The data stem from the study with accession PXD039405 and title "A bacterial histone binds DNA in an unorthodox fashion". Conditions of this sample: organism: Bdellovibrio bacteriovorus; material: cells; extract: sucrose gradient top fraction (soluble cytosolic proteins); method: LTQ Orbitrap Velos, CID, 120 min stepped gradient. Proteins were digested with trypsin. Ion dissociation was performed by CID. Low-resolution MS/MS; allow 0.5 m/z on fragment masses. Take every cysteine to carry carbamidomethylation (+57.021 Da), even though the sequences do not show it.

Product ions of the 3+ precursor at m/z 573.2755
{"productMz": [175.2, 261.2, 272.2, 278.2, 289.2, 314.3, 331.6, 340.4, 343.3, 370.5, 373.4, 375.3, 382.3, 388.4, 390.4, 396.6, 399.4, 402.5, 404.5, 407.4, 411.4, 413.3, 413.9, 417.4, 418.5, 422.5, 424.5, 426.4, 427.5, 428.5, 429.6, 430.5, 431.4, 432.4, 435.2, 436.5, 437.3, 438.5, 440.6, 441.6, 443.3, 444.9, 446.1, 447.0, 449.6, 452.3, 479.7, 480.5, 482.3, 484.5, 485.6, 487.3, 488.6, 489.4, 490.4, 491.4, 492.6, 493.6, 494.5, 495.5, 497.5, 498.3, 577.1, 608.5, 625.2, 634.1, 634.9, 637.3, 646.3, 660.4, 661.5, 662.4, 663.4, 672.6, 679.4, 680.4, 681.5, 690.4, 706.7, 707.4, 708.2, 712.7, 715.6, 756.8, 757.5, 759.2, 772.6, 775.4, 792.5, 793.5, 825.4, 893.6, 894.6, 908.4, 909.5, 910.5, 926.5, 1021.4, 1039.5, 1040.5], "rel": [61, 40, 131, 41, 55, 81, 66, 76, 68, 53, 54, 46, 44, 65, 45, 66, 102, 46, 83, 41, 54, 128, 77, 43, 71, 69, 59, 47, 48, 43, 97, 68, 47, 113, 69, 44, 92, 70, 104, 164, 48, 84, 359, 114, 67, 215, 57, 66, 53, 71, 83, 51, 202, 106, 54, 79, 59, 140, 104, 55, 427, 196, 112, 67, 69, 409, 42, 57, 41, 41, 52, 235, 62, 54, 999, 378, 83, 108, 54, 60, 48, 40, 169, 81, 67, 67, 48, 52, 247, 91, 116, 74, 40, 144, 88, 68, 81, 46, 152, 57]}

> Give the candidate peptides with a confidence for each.
* SNHHGEYTLINYNR	near certain

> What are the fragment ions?
175.2 is y1 | 272.2 is y2-NH3 | 289.2 is y2 | 413.3 is b7^2 | 435.2 is y3-NH3 | 452.3 is y3 | 577.1 is b10^2 | 634.1 is b11^2 | 662.4 is b6 | 663.4 is b6 isotope | 679.4 is y5 | 680.4 is y5 isotope | 690.4 is y11^2 | 715.6 is b12^2 | 775.4 is y6-NH3 | 792.5 is y6 | 793.5 is y6 isotope | 825.4 is b7 | 893.6 is y7 | 894.6 is y7 isotope | 908.4 is b8-H2O | 909.5 is b8-H2O isotope | 926.5 is b8 | 1039.5 is b9 | 1040.5 is b9 isotope

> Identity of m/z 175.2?
m/z 175.2 corresponds to y1, i.e. the last residue (R), charge 1+.